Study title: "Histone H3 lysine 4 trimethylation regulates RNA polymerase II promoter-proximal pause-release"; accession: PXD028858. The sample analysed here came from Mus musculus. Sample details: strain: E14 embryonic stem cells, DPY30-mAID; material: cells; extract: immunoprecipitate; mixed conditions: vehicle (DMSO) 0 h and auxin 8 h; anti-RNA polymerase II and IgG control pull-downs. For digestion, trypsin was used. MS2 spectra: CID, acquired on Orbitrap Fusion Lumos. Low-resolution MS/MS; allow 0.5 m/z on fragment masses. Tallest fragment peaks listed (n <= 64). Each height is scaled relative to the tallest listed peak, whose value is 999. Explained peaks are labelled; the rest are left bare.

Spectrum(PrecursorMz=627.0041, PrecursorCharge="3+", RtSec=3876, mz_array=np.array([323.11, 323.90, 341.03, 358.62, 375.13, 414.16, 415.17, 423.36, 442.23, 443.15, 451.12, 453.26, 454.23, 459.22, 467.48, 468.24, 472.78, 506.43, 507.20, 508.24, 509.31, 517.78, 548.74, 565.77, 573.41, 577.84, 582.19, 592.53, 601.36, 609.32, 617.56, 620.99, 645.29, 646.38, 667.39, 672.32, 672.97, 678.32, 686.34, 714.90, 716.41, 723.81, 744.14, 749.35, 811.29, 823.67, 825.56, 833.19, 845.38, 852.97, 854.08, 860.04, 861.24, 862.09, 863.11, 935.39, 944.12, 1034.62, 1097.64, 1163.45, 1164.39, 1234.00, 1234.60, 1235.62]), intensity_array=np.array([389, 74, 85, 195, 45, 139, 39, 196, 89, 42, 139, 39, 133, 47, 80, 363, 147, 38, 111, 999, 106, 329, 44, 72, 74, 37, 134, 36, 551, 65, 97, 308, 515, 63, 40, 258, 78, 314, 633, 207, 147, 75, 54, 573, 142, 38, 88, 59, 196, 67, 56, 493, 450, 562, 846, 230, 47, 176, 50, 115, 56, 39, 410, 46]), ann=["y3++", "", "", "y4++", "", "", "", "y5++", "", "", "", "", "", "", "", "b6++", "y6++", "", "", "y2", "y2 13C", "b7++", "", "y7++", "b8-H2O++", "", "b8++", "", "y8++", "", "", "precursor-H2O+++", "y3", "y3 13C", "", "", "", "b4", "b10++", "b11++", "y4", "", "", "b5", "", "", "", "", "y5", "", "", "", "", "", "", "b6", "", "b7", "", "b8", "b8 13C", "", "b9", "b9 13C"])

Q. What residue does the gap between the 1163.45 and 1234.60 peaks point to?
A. With a residue mass of 71.04, alanine (A) matches the gap of 71.15.

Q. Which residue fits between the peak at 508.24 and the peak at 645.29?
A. Between the peaks lies a gap of 137.05, matching histidine (H), for which the residue mass is 137.06.

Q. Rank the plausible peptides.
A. [TMTpro]-SNGDAWVEAHGK[TMTpro]
P(correct): 0.99

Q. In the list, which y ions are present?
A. y2, y3, y4, y5, y6, y7 and y8.

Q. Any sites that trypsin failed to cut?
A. Zero missed sites.